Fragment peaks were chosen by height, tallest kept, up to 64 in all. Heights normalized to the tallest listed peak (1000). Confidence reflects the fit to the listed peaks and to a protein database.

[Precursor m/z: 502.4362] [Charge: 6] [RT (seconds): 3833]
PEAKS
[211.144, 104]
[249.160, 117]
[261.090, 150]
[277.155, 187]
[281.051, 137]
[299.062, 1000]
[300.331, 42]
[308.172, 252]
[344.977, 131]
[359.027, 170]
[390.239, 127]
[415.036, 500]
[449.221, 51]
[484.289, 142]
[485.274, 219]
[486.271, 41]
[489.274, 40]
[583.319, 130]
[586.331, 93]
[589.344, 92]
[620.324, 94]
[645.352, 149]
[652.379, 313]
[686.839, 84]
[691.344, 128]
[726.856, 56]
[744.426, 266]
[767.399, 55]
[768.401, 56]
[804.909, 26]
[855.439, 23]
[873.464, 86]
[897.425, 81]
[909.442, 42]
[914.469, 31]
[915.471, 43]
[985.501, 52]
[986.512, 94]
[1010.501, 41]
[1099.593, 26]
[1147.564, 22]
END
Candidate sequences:
#1 IYLLQYATLLVEHAPHHIHDNNKNR [90%]
Precursor mass error: +0.1 ppm
Cleavages seen: 9 of 24
Source protein: Transformation/transcription domain-associated protein (Trrap, Q80YV3)
Organism: Mus musculus
Neutral mass: 3008.574 Da
Residues the ladder does not order: I1-Y2, L4-L10, V11-H13, P15-H16, H19-D20, N21-R25
Peak identities: 249.16 a2 | 277.16 b2 | 390.24 b3 | 449.22 y7++ | 645.35 y5 | 691.34 y11++ | 726.86 y12++ | 897.43 y7 | 909.44 y15++ | 1010.50 y8 | 1147.56 y9

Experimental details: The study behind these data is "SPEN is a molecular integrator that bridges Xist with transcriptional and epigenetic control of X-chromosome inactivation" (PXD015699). Species: Mus musculus. Sample details: material: nuclear extract; extract: GFP-trap immunoprecipitate. Proteins were cut into peptides with trypsin. Recorded with HCD fragmentation (instrument: Q Exactive HF-X).